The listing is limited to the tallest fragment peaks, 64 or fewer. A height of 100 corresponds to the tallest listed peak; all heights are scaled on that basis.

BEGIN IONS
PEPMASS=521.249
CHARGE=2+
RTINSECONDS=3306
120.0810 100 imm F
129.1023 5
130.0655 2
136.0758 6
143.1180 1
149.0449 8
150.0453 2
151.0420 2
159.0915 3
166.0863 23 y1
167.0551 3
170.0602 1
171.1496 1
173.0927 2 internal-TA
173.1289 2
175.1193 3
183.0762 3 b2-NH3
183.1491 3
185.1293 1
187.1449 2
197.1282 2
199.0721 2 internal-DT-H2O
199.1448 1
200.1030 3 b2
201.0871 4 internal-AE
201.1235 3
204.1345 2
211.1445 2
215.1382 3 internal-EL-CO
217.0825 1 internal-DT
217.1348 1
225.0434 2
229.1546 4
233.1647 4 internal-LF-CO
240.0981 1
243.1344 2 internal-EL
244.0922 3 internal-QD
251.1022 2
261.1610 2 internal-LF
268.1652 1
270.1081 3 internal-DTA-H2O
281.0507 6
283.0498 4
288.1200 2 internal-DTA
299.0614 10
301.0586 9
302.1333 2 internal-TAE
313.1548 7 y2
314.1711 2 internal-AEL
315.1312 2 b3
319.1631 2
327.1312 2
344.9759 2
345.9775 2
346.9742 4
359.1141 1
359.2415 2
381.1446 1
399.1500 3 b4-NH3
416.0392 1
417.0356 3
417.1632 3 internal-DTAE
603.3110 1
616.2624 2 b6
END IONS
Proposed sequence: AQDTAELFF
Confidence: 95%
PTMs: none
Molecular formula: C48H68N10O16
Calculated monoisotopic mass: 1040.4815 Da
Intensity explained: 60%
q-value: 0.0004
From protein: Long-chain specific acyl-CoA dehydrogenase, mitochondrial (Acadl, P51174)
Protein's organism: Mus musculus
Observed mass: 1040.483 Da

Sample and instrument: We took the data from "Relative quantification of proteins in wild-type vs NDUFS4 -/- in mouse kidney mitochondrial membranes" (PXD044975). The sample comes from Mus musculus. Sample conditions: material: kidney mitochondrial membranes; genotype: Ndufs4 knockout (-/-); health: Leigh syndrome model; time: age 4-5 weeks. The digestion used trypsin. Measured on Q Exactive HF (HCD).